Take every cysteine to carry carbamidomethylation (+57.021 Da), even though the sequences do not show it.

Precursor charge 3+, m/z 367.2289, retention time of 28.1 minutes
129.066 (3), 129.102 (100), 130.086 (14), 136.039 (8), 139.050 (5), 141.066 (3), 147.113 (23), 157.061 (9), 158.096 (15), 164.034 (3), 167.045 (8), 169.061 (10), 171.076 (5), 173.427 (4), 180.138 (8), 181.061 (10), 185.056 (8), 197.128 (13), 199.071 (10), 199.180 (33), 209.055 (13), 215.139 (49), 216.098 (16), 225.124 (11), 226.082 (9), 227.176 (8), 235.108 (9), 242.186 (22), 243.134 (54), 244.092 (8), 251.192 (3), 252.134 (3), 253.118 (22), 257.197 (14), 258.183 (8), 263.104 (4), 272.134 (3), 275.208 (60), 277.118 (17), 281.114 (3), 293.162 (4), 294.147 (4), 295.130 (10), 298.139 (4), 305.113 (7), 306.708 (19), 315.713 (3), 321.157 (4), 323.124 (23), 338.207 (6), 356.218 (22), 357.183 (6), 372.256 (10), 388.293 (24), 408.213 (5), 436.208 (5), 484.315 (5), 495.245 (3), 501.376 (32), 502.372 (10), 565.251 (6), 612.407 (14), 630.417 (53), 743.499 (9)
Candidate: NELIELIKK
Reliability: 99%
Lower-ranked matches: none
Elemental formula: C50H90N12O15
Theoretical neutral mass: 1098.6649 Da
Explained intensity: 49%
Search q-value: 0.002
From protein: Threonine/alanine tRNA ligase second additional domain protein (HMPREF0397_2077, D5RFU2)
Location: 360-368
Organism: Fusobacterium nucleatum
Neutral mass: 1098.665 Da
Residues the ladder does not order: N1-E2
Labelled peaks: y_1-H2O 129.102; y_1-NH3 130.086; y_1 147.113; a_2 216.098; b_2-H2O 226.082; b_2 244.092; y_4 2+ 251.192; y_2-H2O 257.197; y_2-NH3 258.183; y_2 275.208; y_5-H2O 2+ 306.708; y_5 2+ 315.713; internal ELI-H2O 338.207; internal ELI 356.218; y_6 2+ 372.256; y_3 388.293; y_8-H2O 2+ 484.315; y_4 501.376; y_5-H2O 612.407; y_5 630.417; y_6 743.499

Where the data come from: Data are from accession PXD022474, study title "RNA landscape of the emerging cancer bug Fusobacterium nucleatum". The sample material stems from Fusobacterium nucleatum subsp. nucleatum ATCC 23726. The proteins underwent trypsin digestion. The measurements used Orbitrap Fusion as the mass spectrometer and HCD for fragmentation.